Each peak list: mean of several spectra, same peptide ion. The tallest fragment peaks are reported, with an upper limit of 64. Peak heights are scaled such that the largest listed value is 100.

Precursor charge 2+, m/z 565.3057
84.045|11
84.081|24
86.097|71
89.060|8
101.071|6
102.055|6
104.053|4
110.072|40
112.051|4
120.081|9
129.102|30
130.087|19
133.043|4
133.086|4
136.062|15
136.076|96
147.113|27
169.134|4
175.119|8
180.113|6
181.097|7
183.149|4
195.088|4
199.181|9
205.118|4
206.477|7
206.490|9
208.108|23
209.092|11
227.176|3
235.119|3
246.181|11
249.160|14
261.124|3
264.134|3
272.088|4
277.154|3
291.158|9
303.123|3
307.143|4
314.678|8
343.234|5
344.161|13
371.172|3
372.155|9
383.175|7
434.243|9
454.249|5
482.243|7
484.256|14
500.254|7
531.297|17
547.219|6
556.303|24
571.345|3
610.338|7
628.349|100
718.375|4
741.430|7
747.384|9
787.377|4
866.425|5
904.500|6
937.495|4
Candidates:
* KPWPYDPVK, 0.99
Molecular formula: C56H80N12O13 | Monoisotopic mass: 1128.5968 Da | Taxon: Escherichia coli
Peaks accounted for:
147.113 → y1
246.181 → y2
343.234 → y3
718.375 → y6
787.377 → b6
129.102 → y1-H2O
130.087 → y1-NH3
866.425 → b7-H2O
556.303 → precursor-H2O++
84.081 → imm. K-NH3
136.076 → imm. Y

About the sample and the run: The sample was taken from Escherichia coli. Ion dissociation was performed by HCD.